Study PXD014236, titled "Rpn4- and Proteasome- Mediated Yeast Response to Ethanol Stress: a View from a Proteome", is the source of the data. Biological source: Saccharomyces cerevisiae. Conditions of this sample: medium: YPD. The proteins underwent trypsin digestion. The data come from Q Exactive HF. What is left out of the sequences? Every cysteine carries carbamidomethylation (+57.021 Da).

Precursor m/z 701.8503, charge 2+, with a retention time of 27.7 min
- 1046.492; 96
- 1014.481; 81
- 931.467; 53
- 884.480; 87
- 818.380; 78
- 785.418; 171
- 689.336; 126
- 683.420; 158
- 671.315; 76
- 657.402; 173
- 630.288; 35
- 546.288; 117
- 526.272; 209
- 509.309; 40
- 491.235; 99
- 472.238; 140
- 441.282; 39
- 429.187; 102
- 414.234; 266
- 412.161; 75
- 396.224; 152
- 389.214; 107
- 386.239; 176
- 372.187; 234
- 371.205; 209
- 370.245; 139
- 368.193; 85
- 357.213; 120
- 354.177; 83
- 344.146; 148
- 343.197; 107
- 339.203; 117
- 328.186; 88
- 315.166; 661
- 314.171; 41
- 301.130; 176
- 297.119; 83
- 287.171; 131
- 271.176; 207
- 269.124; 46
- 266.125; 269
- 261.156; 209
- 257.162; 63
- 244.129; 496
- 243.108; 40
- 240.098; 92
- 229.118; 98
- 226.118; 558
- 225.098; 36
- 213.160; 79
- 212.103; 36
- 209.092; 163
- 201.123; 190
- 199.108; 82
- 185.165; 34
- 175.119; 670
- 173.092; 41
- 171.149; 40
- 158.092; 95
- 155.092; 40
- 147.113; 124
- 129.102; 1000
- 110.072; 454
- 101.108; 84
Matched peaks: 147.113 y1, 261.156 y2, 389.214 y3, 526.272 y4, 689.336 y5, 818.380 y6, 931.467 y7, 1046.492 y8, 244.129 b2, 357.213 b3, 472.238 b4, 1014.481 b8, 129.102 y1-H2O, 371.205 y3-H2O, 372.187 y3-NH3, 226.118 b2-H2O, 339.203 b3-H2O, 101.108 a1, 344.146 internal-DID, 429.187 internal-YHQ, 110.072 H immonium
Hits:
1) KDIDIEYHQNK - 0.99
PTMs: none
Molecular formula: C61H95N17O21
Monoisotopic mass: 1401.6888 Da
Precursor neutral mass: 1401.686 Da
Order taken from the database: K1-D2